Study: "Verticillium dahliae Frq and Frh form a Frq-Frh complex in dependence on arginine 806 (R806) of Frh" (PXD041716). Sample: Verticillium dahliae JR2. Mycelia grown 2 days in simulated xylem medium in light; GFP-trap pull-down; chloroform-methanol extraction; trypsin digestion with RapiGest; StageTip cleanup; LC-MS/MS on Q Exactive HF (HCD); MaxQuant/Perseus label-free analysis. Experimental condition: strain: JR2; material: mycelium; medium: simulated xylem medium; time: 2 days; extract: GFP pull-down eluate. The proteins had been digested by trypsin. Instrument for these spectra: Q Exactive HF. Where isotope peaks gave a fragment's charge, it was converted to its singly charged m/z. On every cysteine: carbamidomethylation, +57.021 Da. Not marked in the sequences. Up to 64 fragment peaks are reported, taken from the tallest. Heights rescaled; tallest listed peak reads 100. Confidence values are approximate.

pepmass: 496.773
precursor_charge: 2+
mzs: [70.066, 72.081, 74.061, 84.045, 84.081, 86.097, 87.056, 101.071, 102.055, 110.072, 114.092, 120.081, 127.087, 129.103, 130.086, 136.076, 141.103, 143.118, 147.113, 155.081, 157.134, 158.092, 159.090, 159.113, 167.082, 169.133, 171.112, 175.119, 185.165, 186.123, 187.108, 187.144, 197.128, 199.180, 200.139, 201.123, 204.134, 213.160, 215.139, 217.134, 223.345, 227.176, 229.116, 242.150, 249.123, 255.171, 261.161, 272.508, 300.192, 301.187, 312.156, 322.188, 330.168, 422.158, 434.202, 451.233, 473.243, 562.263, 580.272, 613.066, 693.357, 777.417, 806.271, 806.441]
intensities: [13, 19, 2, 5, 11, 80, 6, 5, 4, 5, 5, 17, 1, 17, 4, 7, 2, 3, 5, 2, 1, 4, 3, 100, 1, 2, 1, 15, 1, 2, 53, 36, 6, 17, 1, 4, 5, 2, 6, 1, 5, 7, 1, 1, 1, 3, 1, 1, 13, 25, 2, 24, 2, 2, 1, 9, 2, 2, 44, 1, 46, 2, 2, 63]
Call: SVLLEEFR (high, 99%)
Mods: none
Molecular formula: C45H73N11O14
Monoisotopic mass: 991.5338 Da
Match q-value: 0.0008
Precursor neutral mass: 991.531 Da
Order taken from the database: S1-V2
Annotation:
72.081 → V immonium
84.045 → E-H2O immonium
86.097 → L/I immonium
102.055 → E immonium
120.081 → F immonium
158.092 → y1-NH3
159.113 → a2
175.119 → y1
185.165 → VL-CO internal
187.108 → b2
199.180 → LL-CO internal
213.160 → VL internal
227.176 → LL internal
300.192 → b3
322.188 → y2
434.202 → y3-NH3
451.233 → y3
562.263 → y4-H2O
580.272 → y4
693.357 → y5
806.441 → y6